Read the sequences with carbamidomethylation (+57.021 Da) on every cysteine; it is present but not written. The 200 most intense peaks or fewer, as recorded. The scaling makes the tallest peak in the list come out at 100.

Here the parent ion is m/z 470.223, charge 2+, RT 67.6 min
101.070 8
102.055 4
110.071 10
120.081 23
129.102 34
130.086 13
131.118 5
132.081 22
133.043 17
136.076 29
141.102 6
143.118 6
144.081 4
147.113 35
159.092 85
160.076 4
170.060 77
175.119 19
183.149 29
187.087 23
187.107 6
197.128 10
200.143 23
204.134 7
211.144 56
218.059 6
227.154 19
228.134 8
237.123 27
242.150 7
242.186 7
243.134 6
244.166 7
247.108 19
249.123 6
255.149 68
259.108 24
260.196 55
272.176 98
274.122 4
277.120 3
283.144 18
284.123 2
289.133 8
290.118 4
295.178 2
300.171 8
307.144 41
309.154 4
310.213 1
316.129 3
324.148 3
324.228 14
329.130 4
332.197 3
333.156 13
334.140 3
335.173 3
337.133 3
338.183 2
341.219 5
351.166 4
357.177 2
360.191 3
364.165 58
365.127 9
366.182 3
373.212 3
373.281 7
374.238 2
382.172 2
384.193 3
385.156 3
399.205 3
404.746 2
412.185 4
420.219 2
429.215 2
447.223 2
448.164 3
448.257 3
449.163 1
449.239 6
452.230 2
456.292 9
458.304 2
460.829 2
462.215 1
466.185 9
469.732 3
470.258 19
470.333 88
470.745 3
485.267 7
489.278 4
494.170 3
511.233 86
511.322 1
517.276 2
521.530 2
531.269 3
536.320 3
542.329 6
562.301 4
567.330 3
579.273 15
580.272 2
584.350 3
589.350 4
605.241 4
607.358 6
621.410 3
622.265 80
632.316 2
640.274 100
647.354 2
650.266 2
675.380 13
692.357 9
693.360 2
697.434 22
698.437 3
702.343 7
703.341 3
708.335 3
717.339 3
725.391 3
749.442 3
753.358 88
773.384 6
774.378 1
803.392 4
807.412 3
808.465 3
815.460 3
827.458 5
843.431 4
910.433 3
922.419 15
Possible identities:
- WIEFGCK | 0.99
Modified residues: only the fixed ones | Chemical formula: C44H62N10O11S | Bonds covered: 6 of 6 | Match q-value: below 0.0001 | Protein: CHK kinase-like domain-containing protein (g.34568, A0A1B6FKS0) | Neutral mass: 938.431 Da | Order not shown by the fragments: none
Assignments: y1 147.113, y2 307.144, y3 364.165, y4 511.233, y5 640.274, y6 753.358, b2 300.171, b3 429.215, y1-H2O 129.102, y1-NH3 130.086, y2-H2O 289.133, y2-NH3 290.118, y5-H2O 622.265, a2 272.176, internal GC 218.059, internal IE 243.134, internal EF-CO 249.123, internal EF-H2O 259.108, internal EF 277.120, internal EFG-H2O 316.129, internal EFG 334.140, internal FGC 365.127, internal IEFG 447.223, internal EFGC 494.170, imm E 102.055, imm F 120.081, imm C(cam) 133.043, imm W 159.092

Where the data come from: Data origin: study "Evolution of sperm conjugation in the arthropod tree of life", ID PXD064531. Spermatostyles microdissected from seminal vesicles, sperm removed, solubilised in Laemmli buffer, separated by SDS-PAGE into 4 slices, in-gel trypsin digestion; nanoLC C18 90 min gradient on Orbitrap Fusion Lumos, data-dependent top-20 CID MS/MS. Sample details: organism: Cuerna striata; material: spermatostyles (pooled from several males); extract: SDS-PAGE gel slice, in-gel tryptic digest; fraction: gel slice 4. Proteins were subjected to digestion with trypsin. Measured on Orbitrap Fusion Lumos.